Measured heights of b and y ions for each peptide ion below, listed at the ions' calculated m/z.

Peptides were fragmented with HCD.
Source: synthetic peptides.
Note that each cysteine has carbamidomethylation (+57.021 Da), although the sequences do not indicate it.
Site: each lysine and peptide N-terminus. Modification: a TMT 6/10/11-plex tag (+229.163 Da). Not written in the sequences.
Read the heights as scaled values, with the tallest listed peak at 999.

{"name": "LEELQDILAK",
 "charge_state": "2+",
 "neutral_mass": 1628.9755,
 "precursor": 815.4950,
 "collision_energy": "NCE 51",
 "ions": [[343.254,819,"b1"],[376.276,350,"y1"],[447.313,250,"y2"],[472.297,999,"b2"],[560.397,100,"y3"],[601.339,749,"b3"],[673.481,30,"y4"],[714.424,160,"b4"],[788.508,10,"y5"],[842.482,80,"b5"],[957.509,280,"b6"]]}

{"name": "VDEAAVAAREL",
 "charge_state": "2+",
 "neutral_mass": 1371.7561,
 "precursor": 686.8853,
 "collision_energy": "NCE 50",
 "ions": [[132.102,120,"y1"],[261.145,20,"y2"],[329.239,360,"b1"],[417.246,80,"y3"],[444.266,859,"b2"],[488.283,60,"y4"],[573.308,839,"b3"],[644.345,999,"b4"],[658.388,20,"y6"],[715.382,879,"b5"],[729.425,30,"y7"],[800.462,70,"y8"],[814.451,150,"b6"],[885.488,40,"b7"],[929.505,80,"y9"],[956.525,20,"b8"],[1044.532,20,"y10"]]}

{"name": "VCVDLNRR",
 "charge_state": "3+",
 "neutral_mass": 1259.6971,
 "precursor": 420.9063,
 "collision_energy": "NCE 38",
 "ions": [[166.114,20,"y2++"],[175.119,330,"y1"],[223.135,40,"y3++"],[279.677,999,"y4++"],[329.239,300,"b1"],[331.220,10,"y2"],[337.191,30,"y5++"],[386.725,20,"y6++"],[445.263,30,"y3"],[466.740,90,"y7++"],[489.269,310,"b2"],[558.347,30,"y4"],[588.338,50,"b3"],[703.365,210,"b4"]]}